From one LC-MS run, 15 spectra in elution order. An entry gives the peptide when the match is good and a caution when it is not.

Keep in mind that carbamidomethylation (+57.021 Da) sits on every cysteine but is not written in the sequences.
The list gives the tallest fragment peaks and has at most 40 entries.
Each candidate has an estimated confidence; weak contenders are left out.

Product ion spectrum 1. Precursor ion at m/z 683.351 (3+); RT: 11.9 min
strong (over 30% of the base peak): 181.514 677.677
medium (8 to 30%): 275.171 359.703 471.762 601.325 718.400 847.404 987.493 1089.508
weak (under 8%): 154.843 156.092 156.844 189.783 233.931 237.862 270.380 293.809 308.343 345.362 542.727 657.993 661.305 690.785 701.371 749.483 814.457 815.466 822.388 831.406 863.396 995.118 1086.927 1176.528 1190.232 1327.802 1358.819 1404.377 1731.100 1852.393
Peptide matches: unknown

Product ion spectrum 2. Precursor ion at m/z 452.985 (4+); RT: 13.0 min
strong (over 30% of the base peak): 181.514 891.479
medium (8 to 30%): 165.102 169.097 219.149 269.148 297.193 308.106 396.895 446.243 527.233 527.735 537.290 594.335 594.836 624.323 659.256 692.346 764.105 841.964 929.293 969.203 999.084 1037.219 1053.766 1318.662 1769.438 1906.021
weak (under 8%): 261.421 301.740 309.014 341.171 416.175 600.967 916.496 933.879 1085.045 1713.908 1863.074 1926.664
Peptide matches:
1) FCNSLPAKPAVSPHQR (90%)
Mods: only the fixed ones
Molecular formula: C79H125N25O22S
Calculated mass: 1807.9152 Da
Bonds covered: 5 of 15
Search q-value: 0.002
Assigned peaks:
mz,ion
537.29,y4
269.15,y4++
624.32,y5 +S
891.48,y8 +PAV
446.24,y8++
594.34,y11++ +PAK
308.11,b2 +FC
594.84,y11++ isotope

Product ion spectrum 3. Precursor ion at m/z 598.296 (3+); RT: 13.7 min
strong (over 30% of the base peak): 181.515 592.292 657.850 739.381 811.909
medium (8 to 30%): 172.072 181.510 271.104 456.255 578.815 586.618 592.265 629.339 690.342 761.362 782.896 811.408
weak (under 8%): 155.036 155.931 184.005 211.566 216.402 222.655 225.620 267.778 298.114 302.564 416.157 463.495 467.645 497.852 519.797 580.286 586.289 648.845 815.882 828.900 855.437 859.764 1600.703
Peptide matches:
1) GNGSYGTFRPQTAPPSR (90%)
Mods: none
Molecular formula: C77H117N25O25
Calculated mass: 1791.8652 Da
Bonds covered: 7 of 16
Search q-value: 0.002
Assigned peaks:
mz,ion
456.26,y4
578.82,y10++
629.34,y11++ +T
657.85,y12++ +G
739.38,y13++ +Y
782.90,y14++ +S
811.41,y15++ +G
172.07,b2 +GN
648.85,y12-H2O++
298.11,b4-H2O
592.29,precursor-H2O+++
811.91,y15++ isotope

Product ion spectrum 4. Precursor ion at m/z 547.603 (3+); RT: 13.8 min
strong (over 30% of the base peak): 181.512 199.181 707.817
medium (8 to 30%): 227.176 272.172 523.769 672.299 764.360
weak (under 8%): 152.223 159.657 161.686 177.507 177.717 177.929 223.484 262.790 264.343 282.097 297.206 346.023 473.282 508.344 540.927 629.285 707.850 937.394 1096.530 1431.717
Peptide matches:
1) LLASCGYEEDRTVK (90%)
Mods: only the fixed ones
Molecular formula: C69H113N19O25S
Calculated mass: 1639.7876 Da
Bonds covered: 4 of 13
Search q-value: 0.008
Assigned peaks:
mz,ion
1096.53,y9
672.30,y11++ +SC
707.82,y12++ +A
764.36,y13++ +L
227.18,b2 +LL
199.18,a2

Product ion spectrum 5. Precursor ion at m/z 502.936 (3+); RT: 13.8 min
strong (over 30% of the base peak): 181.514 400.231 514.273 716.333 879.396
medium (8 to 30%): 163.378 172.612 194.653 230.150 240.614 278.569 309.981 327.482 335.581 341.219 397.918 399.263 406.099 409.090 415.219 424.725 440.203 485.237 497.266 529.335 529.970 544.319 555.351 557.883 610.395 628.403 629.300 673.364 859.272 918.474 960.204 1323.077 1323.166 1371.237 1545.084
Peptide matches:
1) TKLSVVYSDNPQR (99%)
Mods: none
Molecular formula: C65H107N19O22
Calculated mass: 1505.7838 Da
Bonds covered: 7 of 12
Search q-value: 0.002
Assigned peaks:
mz,ion
400.23,y3 +PQR
514.27,y4 +N
629.30,y5 +D
716.33,y6 +S
879.40,y7 +Y
440.20,y7++
230.15,b2 +TK
529.34,b5 +LSV
628.40,b6 +V
497.27,b9++ +YSD
610.40,b6-H2O
399.26,internal-LSVV

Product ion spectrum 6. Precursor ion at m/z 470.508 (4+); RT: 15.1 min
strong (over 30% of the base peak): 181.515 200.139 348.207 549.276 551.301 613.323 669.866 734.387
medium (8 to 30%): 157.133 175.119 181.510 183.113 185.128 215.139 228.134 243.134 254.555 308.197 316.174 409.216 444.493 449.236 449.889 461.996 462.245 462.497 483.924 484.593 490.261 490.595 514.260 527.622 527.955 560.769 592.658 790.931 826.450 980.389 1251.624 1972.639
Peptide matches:
1) NLALELKAESDHLNRR (99%)
Mods: none
Molecular formula: C79H135N27O26
Calculated mass: 1878.0072 Da
Bonds covered: 9 of 15
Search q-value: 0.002
Assigned peaks:
mz,ion
175.12,y1 +R
348.21,y5++
449.24,y7++ +SD
549.28,y9++ +AE
613.32,y10++ +K
409.22,y10+++
669.87,y11++ +L
734.39,y12++ +E
790.93,y13++ +L
527.62,y13+++
826.45,y14++ +A
551.30,y14+++
228.13,b2 +NL
200.14,a2
157.13,internal-LA-CO
185.13,internal-LA
215.14,internal-LE-CO
243.13,internal-LE

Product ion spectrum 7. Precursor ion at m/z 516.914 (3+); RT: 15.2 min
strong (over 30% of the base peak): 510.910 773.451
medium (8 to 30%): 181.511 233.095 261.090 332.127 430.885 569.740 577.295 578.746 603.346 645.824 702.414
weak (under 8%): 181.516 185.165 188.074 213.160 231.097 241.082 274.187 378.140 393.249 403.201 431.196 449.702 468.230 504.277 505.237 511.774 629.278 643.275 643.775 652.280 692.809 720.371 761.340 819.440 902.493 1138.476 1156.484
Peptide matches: not identified

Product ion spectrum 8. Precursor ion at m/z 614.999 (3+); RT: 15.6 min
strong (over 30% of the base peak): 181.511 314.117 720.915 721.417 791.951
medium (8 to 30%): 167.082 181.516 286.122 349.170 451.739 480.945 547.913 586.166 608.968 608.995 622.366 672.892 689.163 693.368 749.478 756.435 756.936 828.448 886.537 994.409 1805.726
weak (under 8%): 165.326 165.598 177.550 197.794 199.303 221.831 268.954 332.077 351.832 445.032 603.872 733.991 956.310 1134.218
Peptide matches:
1) EMAAPTAWVHVRPHLK (90%)
Mods: none
Molecular formula: C84H131N25O20S
Calculated mass: 1841.9723 Da
Bonds covered: 5 of 15
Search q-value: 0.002
Assigned peaks:
mz,ion
749.48,y6
886.54,y7 +H
720.92,y12++
756.44,y13++ +A
791.95,y14++ +A
314.12,b3-H2O
609.00,precursor-H2O+++
721.42,y12++ isotope
756.94,y13++ isotope

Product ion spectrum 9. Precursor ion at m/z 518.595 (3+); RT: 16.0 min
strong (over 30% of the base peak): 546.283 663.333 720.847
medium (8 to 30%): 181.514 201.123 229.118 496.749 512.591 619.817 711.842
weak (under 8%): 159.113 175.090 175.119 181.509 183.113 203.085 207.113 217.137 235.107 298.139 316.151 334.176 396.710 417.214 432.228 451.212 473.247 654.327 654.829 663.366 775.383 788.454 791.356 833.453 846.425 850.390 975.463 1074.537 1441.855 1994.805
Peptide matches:
1) LDSFVEAYRPNSR (99%)
Mods: none
Molecular formula: C68H104N20O22
Calculated mass: 1552.7634 Da
Bonds covered: 9 of 12
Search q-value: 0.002
Assigned peaks:
mz,ion
175.12,y1 +R
473.25,y4 +PNS
396.71,y6++ +YR
432.23,y7++ +A
496.75,y8++ +E
546.28,y9++ +V
619.82,y10++ +F
663.33,y11++ +S
720.85,y12++ +D
229.12,b2 +LD
316.15,b3 +S
775.38,y6-NH3
846.43,y7-NH3
975.46,y8-NH3
1074.54,y9-NH3
654.33,y11-H2O++
711.84,y12-H2O++
298.14,b3-H2O
201.12,a2
512.59,precursor-H2O+++
207.11,internal-SF-CO
235.11,internal-SF
334.18,internal-SFV
654.83,y11-H2O++ isotope

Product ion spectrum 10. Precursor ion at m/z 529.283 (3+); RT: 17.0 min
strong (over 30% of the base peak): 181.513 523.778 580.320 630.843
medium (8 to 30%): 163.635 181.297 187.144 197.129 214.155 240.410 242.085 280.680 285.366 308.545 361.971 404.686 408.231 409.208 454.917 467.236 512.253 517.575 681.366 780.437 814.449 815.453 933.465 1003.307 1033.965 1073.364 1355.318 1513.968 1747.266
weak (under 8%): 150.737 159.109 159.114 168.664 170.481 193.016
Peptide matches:
1) [-17.0265]-QLTTIIEEDKKER (99%)
Mods: cyclisation to pyroglutamate on the N-terminus
Molecular formula: C68H116N18O25
Calculated mass: 1584.8359 Da
Bonds covered: 6 of 12
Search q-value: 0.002
Assigned peaks:
mz,ion
280.68,y4++
933.47,y7 +EED
467.24,y7++
523.78,y8++ +I
580.32,y9++ +I
630.84,y10++ +T
681.37,y11++ +T
409.21,b4-H2O
197.13,a2

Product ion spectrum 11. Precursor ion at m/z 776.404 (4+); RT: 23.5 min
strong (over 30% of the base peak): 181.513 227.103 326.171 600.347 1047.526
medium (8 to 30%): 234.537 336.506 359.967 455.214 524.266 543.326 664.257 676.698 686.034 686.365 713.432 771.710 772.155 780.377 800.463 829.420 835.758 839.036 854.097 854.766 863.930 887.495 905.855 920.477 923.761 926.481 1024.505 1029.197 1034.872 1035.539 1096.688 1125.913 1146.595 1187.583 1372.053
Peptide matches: not identified

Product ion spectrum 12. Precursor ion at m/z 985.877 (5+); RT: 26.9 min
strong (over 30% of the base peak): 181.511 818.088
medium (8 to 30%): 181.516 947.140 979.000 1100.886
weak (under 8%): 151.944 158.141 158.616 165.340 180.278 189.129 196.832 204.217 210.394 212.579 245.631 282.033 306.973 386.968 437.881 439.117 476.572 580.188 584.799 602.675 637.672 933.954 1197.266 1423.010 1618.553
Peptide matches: no peptide assigned

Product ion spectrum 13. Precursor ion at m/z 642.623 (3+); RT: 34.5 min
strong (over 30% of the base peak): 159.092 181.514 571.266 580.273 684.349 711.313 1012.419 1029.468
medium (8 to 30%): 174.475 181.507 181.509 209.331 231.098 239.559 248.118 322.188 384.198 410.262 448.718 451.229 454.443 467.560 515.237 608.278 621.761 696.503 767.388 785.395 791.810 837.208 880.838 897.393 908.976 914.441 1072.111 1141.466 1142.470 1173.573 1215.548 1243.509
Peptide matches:
1) RPDAMITEDWMEEFR (99%)
Mods: none
Molecular formula: C83H124N22O27S2
Calculated mass: 1924.8448 Da
Bonds covered: 9 of 14
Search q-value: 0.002
Assigned peaks:
mz,ion
322.19,y2 +FR
451.23,y3 +E
580.27,y4 +E
711.31,y5 +M
897.39,y6 +W
1012.42,y7 +D
1141.47,y8 +E
621.76,y9++ +T
571.27,b5
684.35,b6 +I
785.40,b7 +T
914.44,b8 +E
1029.47,b9 +D
515.24,b9++
1215.55,b10 +W
608.28,b10++
767.39,b7-H2O
384.20,b7-H2O++
448.72,b8-H2O++
231.10,internal-TE
159.09,imm W
1142.47,y8 isotope

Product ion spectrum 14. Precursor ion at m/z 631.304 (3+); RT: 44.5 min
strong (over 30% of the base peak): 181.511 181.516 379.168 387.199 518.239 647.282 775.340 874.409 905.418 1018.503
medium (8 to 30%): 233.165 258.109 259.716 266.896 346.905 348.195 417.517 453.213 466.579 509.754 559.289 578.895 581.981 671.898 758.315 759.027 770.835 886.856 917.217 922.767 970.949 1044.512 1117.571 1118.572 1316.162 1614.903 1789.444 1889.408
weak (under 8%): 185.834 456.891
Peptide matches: no confident match

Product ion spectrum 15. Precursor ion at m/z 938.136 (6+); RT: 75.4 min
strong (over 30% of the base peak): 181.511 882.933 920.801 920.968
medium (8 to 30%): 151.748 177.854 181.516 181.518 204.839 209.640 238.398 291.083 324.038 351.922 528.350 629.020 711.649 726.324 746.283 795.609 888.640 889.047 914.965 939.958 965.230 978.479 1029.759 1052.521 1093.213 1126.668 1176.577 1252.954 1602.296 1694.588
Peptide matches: no peptide assigned

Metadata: The sample was taken from Chlamydomonas reinhardtii. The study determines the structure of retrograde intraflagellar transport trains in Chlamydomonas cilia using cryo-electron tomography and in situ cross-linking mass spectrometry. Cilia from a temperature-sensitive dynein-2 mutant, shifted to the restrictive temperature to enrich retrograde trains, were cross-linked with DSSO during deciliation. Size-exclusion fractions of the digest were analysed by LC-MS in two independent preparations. Recorded for this sample: strain: CC-4422 (dhc1b-3, mt+); genotype: dhc1b-3 temperature-sensitive dynein-2 heavy chain mutant; material: cilia; treatment: 34 °C for 10 hours, in situ DSSO cross-linking; medium: Tris-acetate-phosphate (TAP); extract: DSSO cross-linked peptides, size exclusion chromatography fraction; fraction: SEC A2. The digest was prepared with trypsin. The data come from Orbitrap Eclipse.